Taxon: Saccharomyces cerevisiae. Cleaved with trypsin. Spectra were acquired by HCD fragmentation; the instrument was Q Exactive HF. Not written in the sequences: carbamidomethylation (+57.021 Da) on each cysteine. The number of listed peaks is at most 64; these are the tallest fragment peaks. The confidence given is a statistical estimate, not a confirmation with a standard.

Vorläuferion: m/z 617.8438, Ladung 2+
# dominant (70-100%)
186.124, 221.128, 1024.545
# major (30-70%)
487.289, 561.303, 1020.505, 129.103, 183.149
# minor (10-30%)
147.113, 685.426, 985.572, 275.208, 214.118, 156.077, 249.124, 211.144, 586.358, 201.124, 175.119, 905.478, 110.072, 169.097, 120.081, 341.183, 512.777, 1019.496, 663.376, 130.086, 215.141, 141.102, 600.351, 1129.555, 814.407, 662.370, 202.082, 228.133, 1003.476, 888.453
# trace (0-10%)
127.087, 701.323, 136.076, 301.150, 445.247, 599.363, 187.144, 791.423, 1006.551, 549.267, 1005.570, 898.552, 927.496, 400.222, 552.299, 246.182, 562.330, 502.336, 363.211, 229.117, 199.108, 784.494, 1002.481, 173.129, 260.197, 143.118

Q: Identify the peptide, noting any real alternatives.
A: LPPLINSEHSK (prob. 0.99)

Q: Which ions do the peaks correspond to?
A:
- 147.113: y1
- 701.323: y6
- 814.407: y7
- 927.496: y8
- 1024.545: y9
- 512.777: y9++
- 561.303: y10++
- 211.144: b2
- 129.103: y1-H2O
- 130.086: y1-NH3
- 552.299: y10-H2O++
- 183.149: a2
- 110.072: immonium H

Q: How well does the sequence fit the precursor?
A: Computed m/z 617.8431, giving +1.1 ppm error.

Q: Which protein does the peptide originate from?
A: Phenylalanine--tRNA ligase beta subunit (FRS1, P15624), residues 222 to 232.

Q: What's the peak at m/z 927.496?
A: Peak m/z 927.496 -> y8: the last 8 residues (LINSEHSK), charge 1+.

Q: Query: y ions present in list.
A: y1, y6, y7, y8, y9 and y10.